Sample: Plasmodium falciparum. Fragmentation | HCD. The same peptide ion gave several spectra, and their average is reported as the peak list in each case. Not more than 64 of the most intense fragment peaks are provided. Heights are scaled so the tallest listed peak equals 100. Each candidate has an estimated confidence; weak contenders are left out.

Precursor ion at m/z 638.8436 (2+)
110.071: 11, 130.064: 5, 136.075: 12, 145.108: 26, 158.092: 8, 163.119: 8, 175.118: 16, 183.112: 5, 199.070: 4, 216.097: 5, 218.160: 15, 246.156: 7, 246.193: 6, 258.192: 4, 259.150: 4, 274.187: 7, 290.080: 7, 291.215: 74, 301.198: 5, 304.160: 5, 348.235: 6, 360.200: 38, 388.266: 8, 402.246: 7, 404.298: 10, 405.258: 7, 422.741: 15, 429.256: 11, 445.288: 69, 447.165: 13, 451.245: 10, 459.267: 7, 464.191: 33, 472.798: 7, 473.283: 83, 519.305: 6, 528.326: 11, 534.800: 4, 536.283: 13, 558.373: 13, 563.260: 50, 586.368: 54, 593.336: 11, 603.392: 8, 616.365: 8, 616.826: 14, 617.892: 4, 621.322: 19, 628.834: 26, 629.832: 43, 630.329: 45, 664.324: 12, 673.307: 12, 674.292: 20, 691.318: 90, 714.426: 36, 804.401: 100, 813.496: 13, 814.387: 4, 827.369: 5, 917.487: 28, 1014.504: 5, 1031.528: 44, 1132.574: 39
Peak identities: y1 (175.118), y2 (304.160), y3 (464.191), y4 (563.260), y5 (691.318), y6 (804.401), y7 (917.487), y8 (1031.528), b1 (246.156), b2 (360.200), b3 (473.283), b4 (586.368), b5 (714.426), b6 (813.496), y1-17 (158.092), y3-17 (447.165), y5-18 (673.307), y5-17 (674.292), y8-17 (1014.504), a1 (218.160), a3 (445.288), a4 (558.373), precursor-18^2+ (629.832), precursor-17^2+ (630.329), internal C(+57.02)E (290.080), cleaved tag (145.108)
Best match: (+144.10)-TNLLQVC(+57.02)ER 0.99
Calculated mass: 1275.6727 Da; Order taken from the database: none